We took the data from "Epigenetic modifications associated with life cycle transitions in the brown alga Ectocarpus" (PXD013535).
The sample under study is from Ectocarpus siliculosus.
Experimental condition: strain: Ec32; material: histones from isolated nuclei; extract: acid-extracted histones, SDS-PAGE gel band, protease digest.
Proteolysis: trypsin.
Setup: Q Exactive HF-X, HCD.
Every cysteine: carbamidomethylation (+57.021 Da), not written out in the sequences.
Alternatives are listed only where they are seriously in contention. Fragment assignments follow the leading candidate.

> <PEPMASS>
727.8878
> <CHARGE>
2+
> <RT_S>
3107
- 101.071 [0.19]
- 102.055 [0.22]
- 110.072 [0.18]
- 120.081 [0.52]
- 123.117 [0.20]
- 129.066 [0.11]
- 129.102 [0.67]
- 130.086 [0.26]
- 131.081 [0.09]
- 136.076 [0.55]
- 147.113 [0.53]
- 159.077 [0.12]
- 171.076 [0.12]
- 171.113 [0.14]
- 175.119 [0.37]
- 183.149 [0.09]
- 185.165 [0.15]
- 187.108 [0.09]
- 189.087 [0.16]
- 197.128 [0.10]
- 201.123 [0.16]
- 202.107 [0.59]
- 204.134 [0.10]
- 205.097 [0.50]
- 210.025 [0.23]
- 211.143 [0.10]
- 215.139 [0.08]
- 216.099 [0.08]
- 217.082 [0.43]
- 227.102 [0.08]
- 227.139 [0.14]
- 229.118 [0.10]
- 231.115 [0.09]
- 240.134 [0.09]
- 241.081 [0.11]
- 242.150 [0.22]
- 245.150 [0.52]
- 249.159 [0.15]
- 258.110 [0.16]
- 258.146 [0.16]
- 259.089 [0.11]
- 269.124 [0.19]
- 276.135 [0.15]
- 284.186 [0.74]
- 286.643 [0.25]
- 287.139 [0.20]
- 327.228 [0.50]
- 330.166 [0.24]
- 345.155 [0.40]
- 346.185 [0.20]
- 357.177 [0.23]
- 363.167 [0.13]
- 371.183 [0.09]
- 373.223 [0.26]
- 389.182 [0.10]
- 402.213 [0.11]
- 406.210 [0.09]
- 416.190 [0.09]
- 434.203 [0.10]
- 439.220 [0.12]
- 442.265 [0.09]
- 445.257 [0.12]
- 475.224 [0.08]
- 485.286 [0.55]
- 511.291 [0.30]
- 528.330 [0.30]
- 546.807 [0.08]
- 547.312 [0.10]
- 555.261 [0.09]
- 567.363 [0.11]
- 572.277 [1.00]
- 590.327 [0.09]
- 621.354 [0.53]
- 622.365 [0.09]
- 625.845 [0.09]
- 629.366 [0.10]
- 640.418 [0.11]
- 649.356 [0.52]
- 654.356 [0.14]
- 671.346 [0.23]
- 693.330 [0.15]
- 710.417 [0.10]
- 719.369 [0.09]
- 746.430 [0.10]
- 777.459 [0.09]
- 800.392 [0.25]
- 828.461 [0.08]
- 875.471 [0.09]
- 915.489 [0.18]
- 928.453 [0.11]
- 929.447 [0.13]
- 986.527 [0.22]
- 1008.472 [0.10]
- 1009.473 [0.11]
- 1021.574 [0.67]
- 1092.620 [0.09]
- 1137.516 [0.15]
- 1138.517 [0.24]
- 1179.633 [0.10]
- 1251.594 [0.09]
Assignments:
mz,ion
129.102,y1-H2O
1021.574,y8
136.076,imm(Y)
147.113,y1
649.356,y5
120.081,imm(F)
205.097,b2
345.155,b4-H2O
511.291,y8(2+)
373.223,int. PFK
130.086,y1-NH3
102.055,imm(E)
258.146,y2-H2O
276.135,b3
654.356,y12(2+)
363.167,b4
439.220,y3
746.430,int. PFKPLY
1179.633,b11
434.203,b5
547.312,y9(2+) iso1
416.190,b5-H2O
1092.620,y9
719.369,parent-NH3(2+)
406.210,a5
590.327,y10(2+)
777.459,y6
625.845,y11(2+)
216.099,int. GAS
546.807,y9(2+)
Proposed peptide: FGASAPFKPLYEK
How sure: firm
Modifications: none
Intensity explained: 35%
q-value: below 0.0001
From protein: transketolase (Esi_0198_0021, D8LHQ1)
Taxon: Ectocarpus siliculosus
Measured neutral mass: 1453.761 Da
Order not shown by the fragments: P6-F7, P9-L10
Likely co-fragmented peptide: AAENHGISVEELQEVPEGNR (3+, m/z 726.69): y1 175.119, y3 346.185, y4 475.224, y5 572.277, y6 671.346, b7 693.330, y7 800.392, y8 928.453, b10 1008.472, b11 1137.516